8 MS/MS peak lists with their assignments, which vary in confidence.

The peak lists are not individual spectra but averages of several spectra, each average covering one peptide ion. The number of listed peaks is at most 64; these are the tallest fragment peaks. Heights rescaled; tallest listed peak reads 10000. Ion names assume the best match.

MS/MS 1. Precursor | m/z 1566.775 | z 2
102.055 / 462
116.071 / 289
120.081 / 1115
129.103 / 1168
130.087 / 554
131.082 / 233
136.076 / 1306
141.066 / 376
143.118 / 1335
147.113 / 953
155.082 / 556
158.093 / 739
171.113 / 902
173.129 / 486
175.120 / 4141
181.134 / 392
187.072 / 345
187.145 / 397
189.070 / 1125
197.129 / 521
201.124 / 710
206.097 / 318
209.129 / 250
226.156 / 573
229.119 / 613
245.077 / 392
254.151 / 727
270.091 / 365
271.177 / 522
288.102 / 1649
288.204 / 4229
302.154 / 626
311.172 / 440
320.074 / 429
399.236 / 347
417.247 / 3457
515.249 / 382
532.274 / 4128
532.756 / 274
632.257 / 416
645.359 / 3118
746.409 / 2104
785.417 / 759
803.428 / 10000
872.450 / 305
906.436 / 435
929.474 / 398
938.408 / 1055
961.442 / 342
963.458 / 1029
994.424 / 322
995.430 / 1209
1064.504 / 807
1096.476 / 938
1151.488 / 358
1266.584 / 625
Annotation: {"y1 +R": 175.120, "y2 +L": 288.204, "y3 +E": 417.247, "y4 +D": 532.274, "y5 +I": 645.359, "y6 +T": 746.409, "y7 +G": 803.428, "y8 +C": 906.436, "y9 +G": 963.458, "y10 +T": 1064.504, "y1-NH3": 158.093, "y2-NH3": 271.177, "y3-H2O": 399.236, "y4-NH3": 515.249, "y7-H2O": 785.417, "internal-GL-CO": 143.118, "internal-GL": 171.113, "internal-MG": 189.070, "internal-ID-CO": 201.124, "internal-ID": 229.119, "internal-DE": 245.077, "immonium E": 102.055}
First choice: LKEIIHQQMGGLRSC[+57.0215]M[+15.9949]GLTGCGTIDELR (0.55); alternatively LKEIIHQQM[+15.9949]GGLRSC[+57.0215]MGLTGCGTIDELR (0.35)

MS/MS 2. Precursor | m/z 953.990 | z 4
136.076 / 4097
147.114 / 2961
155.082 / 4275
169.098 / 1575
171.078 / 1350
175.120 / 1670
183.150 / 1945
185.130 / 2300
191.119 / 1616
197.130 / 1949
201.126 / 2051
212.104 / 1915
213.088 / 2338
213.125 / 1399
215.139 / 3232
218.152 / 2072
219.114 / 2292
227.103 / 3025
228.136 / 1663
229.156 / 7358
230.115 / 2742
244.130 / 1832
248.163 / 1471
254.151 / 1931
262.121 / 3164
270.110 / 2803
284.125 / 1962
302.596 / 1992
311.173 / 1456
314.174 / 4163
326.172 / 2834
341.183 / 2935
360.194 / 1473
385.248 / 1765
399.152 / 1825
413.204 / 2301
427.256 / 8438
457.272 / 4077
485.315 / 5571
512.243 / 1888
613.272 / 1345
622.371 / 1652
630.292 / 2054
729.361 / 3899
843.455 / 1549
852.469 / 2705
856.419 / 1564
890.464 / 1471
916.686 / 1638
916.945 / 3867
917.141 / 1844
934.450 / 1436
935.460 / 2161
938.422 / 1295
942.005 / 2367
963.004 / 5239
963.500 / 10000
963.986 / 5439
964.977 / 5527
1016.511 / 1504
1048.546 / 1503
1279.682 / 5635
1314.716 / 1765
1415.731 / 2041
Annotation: {"y1 +K": 147.114, "y2 +A": 218.152, "y5 +PGI": 485.315, "y6 +H": 622.371, "y8 +TE": 852.469, "y19^2": 963.004, "y26^3": 890.464, "b2 +LA": 185.130, "b3 +E": 314.174, "b4 +I": 427.256, "b9": 934.450, "b14": 1415.731, "y2-NH3": 201.126, "internal-VGA": 228.136, "internal-PGV": 254.151, "internal-PDG": 270.110, "internal-PGVG": 311.173, "internal-LPD": 326.172, "internal-PDGVFN": 630.292, "immonium Y": 136.076, "y19^2 iso1": 963.500, "y19^2 iso2": 963.986}
First choice: LAEIYSEAGLPDGVFNVLPGVGAETGQYLTEHPGIAK (0.65); alternatively LAEIYSEAGLPN[+0.9840]GVFNVLPGVGAETGQYLTEHPGIAK (0.20)

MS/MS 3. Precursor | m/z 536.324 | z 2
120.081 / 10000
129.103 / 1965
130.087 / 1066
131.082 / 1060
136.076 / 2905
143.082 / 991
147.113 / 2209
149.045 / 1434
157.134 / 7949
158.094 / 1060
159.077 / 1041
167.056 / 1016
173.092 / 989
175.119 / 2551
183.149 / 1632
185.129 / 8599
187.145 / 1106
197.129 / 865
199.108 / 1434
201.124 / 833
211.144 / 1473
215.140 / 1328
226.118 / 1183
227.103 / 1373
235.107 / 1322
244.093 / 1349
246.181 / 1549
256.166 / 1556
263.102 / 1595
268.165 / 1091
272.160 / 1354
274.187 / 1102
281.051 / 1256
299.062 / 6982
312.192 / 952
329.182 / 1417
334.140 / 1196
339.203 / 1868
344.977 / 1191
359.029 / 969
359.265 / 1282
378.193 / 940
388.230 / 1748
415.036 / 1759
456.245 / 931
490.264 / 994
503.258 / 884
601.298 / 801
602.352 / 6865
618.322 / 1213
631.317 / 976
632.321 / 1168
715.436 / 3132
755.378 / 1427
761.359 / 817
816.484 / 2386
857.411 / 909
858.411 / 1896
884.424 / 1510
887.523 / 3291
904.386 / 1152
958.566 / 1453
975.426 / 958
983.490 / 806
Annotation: {"y1 +K": 147.113, "y2 +V": 246.181, "y3 +I": 359.265, "y6 +GAD": 602.352, "y7 +I": 715.436, "y8 +T": 816.484, "y9 +A": 887.523, "y10 +A": 958.566, "b2 +LA": 185.129, "b3 +A": 256.166, "y1-H2O": 129.103, "y1-NH3": 130.087, "b4-H2O": 339.203, "a2": 157.134, "internal-GAD": 244.093, "internal-TIG": 272.160}
First choice: LAATIGADIVK (0.99)

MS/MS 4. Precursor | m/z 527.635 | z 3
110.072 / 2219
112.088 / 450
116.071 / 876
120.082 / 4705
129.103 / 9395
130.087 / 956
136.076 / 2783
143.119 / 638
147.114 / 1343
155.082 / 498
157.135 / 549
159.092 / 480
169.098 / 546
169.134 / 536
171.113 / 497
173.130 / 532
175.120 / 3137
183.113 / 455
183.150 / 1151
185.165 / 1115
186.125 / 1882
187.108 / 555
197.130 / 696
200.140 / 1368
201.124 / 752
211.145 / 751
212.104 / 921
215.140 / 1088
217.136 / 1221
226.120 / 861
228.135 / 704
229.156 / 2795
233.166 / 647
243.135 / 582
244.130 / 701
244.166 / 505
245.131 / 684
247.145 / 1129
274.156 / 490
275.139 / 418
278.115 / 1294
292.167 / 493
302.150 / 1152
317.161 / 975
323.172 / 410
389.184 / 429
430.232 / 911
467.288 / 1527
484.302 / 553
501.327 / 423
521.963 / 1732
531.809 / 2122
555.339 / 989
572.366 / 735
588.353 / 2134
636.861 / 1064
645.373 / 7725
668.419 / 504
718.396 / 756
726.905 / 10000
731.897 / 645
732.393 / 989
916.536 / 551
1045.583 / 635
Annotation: {"y1 +R": 175.120, "y4 +AVR": 501.327, "y5 +A": 572.366, "y8^2 +TFL": 467.288, "y9^2 +E": 531.809, "y10^2 +I": 588.353, "y11^2 +N": 645.373, "y12^2 +Y": 726.905, "b2 +KY": 292.167, "y4-NH3": 484.302, "y5-NH3": 555.339, "y6-NH3": 668.419, "y8-NH3": 916.536, "y9-NH3": 1045.583, "y11-NH3^2": 636.861, "y12-NH3^2": 718.396, "b2-H2O": 274.156, "b2-NH3": 275.139, "b3-NH3": 389.184, "parent-NH3^3": 521.963, "internal-AV-CO": 143.119, "internal-AV": 171.113, "internal-NI-CO": 200.140, "internal-IE-CO": 215.140, "internal-NI": 228.135, "internal-IE": 243.135, "internal-YN": 278.115, "immonium R-NH3": 112.088, "immonium F": 120.082, "immonium Y": 136.076}
First choice: KYNIETFLAAVRR (0.99)

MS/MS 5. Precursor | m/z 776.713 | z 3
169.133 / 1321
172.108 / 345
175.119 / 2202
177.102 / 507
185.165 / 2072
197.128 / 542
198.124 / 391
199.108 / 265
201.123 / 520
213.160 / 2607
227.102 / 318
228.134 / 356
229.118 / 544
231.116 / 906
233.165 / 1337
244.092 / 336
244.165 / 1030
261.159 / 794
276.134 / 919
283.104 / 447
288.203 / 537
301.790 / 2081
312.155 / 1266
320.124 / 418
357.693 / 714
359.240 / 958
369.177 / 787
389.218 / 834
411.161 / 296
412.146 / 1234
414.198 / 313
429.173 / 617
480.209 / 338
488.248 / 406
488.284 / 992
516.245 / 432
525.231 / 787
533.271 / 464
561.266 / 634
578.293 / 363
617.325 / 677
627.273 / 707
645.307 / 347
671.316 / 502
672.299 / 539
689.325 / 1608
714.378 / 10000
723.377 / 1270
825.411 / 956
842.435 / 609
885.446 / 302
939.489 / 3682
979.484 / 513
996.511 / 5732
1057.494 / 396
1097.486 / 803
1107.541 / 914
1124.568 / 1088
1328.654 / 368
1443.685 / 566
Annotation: {"y1 +R": 175.119, "y2 +I": 288.203, "y3 +A": 359.240, "y4 +E": 488.284, "y5 +E": 617.325, "y6 +P": 714.378, "y6^2": 357.693, "y7 +Q": 842.435, "y8 +P": 939.489, "y9 +G": 996.511, "y10 +Q": 1124.568, "y12 +GF": 1328.654, "y13 +D": 1443.685, "b2 +LF": 261.159, "b3 +Q": 389.218, "b5 +N[+0.9840]G": 561.266, "b6 +Q": 689.325, "b8 +PV": 885.446, "b10 +DG": 1057.494, "y7-NH3": 825.411, "y9-NH3": 979.484, "y10-NH3": 1107.541, "b6-H2O": 671.316, "b6-NH3": 672.299, "a2": 233.165, "a5": 533.271, "internal-PV-CO": 169.133, "internal-PV": 197.128, "internal-PE-CO": 199.108, "internal-PE": 227.102, "internal-QN[+0.9840]": 244.092, "internal-FQ": 276.134, "internal-PVD": 312.155, "internal-DGF": 320.124, "internal-PVDG": 369.177, "internal-QN[+0.9840]GQ": 429.173, "internal-PVDGF": 516.245}
First choice: LFQN[+0.9840]GQPVDGFQGPQPEEAIR (0.99)

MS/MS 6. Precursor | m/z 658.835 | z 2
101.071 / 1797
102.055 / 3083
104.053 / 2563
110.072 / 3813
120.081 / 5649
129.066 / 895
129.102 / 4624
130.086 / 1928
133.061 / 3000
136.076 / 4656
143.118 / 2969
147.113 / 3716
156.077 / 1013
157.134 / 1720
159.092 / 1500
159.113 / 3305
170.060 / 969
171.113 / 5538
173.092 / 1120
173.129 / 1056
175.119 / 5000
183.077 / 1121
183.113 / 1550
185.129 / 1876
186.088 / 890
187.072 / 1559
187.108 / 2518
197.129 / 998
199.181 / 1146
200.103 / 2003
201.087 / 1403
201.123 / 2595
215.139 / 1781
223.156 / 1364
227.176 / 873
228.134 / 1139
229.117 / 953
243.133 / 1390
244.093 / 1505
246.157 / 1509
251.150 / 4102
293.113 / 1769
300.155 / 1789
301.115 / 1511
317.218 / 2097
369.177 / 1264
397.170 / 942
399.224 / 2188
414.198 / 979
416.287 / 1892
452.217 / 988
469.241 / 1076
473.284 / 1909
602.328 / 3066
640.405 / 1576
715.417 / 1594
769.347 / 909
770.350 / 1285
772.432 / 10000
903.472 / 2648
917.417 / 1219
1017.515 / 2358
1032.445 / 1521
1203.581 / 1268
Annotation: {"y1 +R": 175.119, "y2 +A": 246.157, "y4 +NL": 473.284, "y5 +E": 602.328, "y6 +L": 715.417, "y7 +G": 772.432, "y8 +M": 903.472, "y9 +N": 1017.515, "y11 +GE": 1203.581, "b2 +LG": 171.113, "b3 +E": 300.155, "b4 +N": 414.198, "b4-NH3": 397.170, "a2": 143.118, "internal-GEN": 301.115, "immonium E": 102.055, "immonium M": 104.053}
First choice: LGENMGLENLAR (0.99)

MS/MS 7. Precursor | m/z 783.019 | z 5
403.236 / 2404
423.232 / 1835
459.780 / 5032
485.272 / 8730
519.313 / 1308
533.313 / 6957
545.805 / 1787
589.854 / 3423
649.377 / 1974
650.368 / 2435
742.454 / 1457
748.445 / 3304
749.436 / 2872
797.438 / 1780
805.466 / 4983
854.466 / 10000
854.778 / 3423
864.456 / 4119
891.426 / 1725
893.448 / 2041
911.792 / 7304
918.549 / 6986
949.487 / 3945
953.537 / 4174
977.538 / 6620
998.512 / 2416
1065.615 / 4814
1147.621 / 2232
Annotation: {"y5": 485.272, "y9": 854.466, "y10 +V": 953.537, "y11^2 +H": 545.805, "y12 +G": 1147.621, "y27^3": 911.792, "y28^3 +L": 949.487, "y29^3 +F": 998.512, "b6": 649.377, "b7 +V": 748.445, "b8 +G": 805.466, "b8^2": 403.236, "b9 +L": 918.549, "b9^2": 459.780, "b10 +F": 1065.615, "b10^2": 533.313, "b11^2 +L": 589.854, "b7 iso1": 749.436}
First choice: KHQIAAVGLFLGDGDSVKVTQLDEELGHVGLAQPGSPK (0.90)

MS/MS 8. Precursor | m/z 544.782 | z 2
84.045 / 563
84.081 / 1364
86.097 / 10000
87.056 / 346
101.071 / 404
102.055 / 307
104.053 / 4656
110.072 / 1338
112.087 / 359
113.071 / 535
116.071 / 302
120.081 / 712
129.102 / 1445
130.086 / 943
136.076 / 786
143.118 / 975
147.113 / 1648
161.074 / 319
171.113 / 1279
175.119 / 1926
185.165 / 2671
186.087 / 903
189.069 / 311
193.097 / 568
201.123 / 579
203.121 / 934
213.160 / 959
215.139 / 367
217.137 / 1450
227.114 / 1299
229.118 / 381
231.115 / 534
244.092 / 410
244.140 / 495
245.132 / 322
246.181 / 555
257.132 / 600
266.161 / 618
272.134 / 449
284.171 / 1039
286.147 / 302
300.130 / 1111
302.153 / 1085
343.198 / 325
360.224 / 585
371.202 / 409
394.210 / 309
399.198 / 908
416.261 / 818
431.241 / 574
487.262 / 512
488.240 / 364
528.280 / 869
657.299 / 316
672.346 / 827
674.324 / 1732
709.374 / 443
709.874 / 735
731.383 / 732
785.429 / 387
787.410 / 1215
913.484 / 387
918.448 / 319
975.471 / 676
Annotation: {"y1 +K": 147.113, "y2 +H": 284.171, "y3 +F": 431.241, "y5 +NE": 674.324, "y6 +I": 787.410, "y6^2": 394.210, "y7 +M": 918.448, "y8 +G": 975.471, "y8^2": 488.240, "b2 +LG": 171.113, "b3 +M": 302.153, "y1-H2O": 129.102, "y1-NH3": 130.086, "y2-H2O": 266.161, "y4-NH3^2": 272.134, "y5-NH3": 657.299, "a2": 143.118, "internal-GM-CO": 161.074, "internal-GM": 189.069, "internal-MI-CO": 217.137, "internal-NE": 244.092, "internal-MI": 245.132, "immonium E-H2O": 84.045, "immonium K-NH3": 84.081, "immonium L/I": 86.097, "immonium N": 87.056, "immonium E": 102.055, "immonium M": 104.053, "immonium H": 110.072, "immonium F": 120.081}
First choice: LGMINEFHK (0.99)

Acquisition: Organism(s): Escherichia coli. Fragmentation by HCD.